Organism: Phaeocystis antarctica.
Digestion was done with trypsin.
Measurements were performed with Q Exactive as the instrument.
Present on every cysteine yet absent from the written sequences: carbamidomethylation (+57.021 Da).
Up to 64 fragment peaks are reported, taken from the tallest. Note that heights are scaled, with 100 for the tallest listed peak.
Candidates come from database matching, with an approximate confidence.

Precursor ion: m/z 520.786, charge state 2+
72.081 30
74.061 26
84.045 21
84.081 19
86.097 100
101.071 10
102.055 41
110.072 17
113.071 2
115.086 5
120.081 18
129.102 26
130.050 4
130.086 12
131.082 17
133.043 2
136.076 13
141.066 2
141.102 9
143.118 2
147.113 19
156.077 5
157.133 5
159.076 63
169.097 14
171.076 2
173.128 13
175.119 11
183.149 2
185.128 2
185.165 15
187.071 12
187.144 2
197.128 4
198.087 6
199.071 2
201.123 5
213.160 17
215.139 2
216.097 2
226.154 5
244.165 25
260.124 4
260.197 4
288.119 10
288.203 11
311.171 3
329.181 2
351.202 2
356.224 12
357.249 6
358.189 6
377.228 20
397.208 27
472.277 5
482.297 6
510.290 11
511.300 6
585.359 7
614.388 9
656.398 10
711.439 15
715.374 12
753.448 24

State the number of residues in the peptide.
The peptide is 10 residues long.

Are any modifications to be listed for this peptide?
No modifications to list.

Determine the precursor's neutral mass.
1039.557 Da = 2 × (m/z − 1.00728).

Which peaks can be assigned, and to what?
  147.113 y1
  244.165 y2
  357.249 y3
  472.277 y4
  585.359 y5
  656.398 y6
  753.448 y7
  377.228 y7 2+
  159.076 b2
  288.119 b3
  129.102 y1-H2O
  130.086 y1-NH3
  226.154 y2-H2O
  141.066 b2-H2O
  74.061 a1
  131.082 a2
  260.124 a3
  141.102 int(PA-CO)
  157.133 int(AL-CO)
  169.097 int(PA)
  185.128 int(AL)
  187.071 int(GE)
  397.208 int(PALD)
  510.290 int(PALDL)
  84.045 E-H2O immonium
  84.081 K-NH3 immonium
  86.097 L/I immonium
  102.055 E immonium

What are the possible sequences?
  TGEPALDLPK [very strong]

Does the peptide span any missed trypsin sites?
No missed sites.

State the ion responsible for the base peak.
Assignment for m/z 86.097: L/I immonium, i.e. the immonium ion of leucine or isoleucine.

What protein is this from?
Photosystem II CP47 reaction center protein (psbB, G9FIA1), residues 128 to 137.

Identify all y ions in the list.
y1, y2, y3, y4, y5, y6 and y7.